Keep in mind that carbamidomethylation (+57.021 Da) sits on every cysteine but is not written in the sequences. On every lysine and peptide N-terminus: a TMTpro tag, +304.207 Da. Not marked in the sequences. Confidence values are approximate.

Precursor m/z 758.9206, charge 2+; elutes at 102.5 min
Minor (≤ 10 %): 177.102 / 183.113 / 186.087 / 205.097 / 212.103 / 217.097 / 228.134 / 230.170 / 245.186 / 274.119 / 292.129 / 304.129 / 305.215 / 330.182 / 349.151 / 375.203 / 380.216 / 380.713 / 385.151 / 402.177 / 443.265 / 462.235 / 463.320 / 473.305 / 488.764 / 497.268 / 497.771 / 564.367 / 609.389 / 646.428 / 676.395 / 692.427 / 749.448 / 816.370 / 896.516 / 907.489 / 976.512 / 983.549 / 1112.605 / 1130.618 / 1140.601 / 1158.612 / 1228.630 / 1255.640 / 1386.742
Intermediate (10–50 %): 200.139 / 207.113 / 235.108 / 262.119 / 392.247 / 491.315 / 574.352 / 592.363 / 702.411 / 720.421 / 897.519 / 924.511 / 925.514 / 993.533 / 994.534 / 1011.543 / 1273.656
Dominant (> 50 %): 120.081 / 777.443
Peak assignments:
- 245.19: y2+ +IL
- 392.25: b1+ +S
- 491.32: b2+ +V
- 592.36: b3+ +T
- 720.42: b4+ +Q
- 777.44: b5+ +G
- 924.51: b6+ +F
- 1011.54: b7+ +S
- 1158.61: b8+ +F
- 473.31: b2-H2O+
- 574.35: b3-H2O+
- 702.41: b4-H2O+
- 907.49: b6-NH3+
- 993.53: b7-H2O+
- 1140.60: b8-H2O+
- 463.32: a2+
- 564.37: a3+
- 692.43: a4+
- 749.45: a5+
- 896.52: a6+
- 983.55: a7+
- 1130.62: a8+
- 177.10: internal-GF-CO
- 186.09: internal-QG
- 200.14: internal-NI-CO
- 205.10: internal-GF
- 207.11: internal-FS-CO
- 217.10: internal-FS-H2O
- 228.13: internal-NI
- 235.11: internal-FS
- 262.12: internal-FN
- 274.12: internal-GFS-H2O
- 292.13: internal-GFS
- 349.15: internal-SFN
- 375.20: internal-FNI
- 462.24: internal-SFNI
- 120.08: Imm-F
- 305.22: whole tag
- 897.52: a6+ iso1
Suggested sequence: SVTQGFSFNIL
Confidence: very strong
Modifications: only the fixed ones
Formula: C64[13C]7H110N14[15N]2O20
Monoisotopic mass: 1515.8258 Da
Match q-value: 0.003
Protein match: Septin-8 (Septin8, B0BNF1)
Position in protein: 38-48
Protein's organism: Rattus norvegicus
Termini: one end was not made by the enzyme

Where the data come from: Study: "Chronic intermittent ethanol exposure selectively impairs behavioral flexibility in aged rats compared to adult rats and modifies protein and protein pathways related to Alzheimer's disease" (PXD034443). Derived from Rattus norvegicus. Experimental condition: material: hippocampus; time: aged (70 weeks old at start); tmt mix: ethanol gavage and water gavage rats; fraction: 13. The sample was digested using trypsin. Measurements were performed with Q Exactive HF as the instrument.